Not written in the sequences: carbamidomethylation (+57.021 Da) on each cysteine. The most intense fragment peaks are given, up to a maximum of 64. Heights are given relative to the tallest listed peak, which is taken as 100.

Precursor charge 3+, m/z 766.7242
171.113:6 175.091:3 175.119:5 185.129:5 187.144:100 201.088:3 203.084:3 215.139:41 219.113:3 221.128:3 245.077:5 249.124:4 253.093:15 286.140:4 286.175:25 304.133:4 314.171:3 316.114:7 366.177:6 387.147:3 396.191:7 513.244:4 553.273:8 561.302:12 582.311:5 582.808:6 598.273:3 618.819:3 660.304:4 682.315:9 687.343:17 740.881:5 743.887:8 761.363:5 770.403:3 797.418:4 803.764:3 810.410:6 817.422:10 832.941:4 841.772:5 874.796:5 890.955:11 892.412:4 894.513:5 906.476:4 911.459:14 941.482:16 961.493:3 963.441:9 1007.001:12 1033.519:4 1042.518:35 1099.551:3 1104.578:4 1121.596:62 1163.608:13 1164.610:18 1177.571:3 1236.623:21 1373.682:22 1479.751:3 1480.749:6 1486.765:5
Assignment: TLAMTFFIHDPITKEQYSR (0.99)
Theoretical neutral mass: 2297.1514 Da | Precursor error: -0.3 ppm | Explained intensity: 77% | Bond coverage: 14 of 18 | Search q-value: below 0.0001 | Neutral mass: 2297.151 Da | Order not fixed by the main ion series: T1-L2, P11-I12, Q16-S18
Fragment matches: 187.144 (a2+); 1121.596 (y9+); 215.139 (b2+); 1042.518 (y17++); 286.175 (b3+); 1373.682 (y11+); 1236.623 (y10+); 687.343 (y11++); 941.482 (y15++); 253.093 (internal-HD); 911.459 (y7+); 1007.001 (y16++); 561.302 (y9++); 890.955 (y14++); 817.422 (y13++); 682.315 (y5+); 743.887 (y12++); 553.273 (y4+); 396.191 (internal-TFF); 810.410 (y6+); 366.177 (internal-IHD); 1486.765 (y12+); 175.119 (y1+); 185.129 (internal-LA); 304.133 (internal-AMT); 513.244 (internal-FIHD); 249.124 (internal-TF); 1033.519 (y17-H2O++); 1104.578 (y9-NH3+); 203.084 (internal-AM); 618.819 (y10++); 175.091 (internal-AM-CO); 221.128 (internal-TF-CO); 1177.571 (b10+)

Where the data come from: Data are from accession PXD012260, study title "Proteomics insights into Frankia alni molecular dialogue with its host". Sample species: Frankia alni ACN14a. The protease here was trypsin. These spectra were measured on Q Exactive.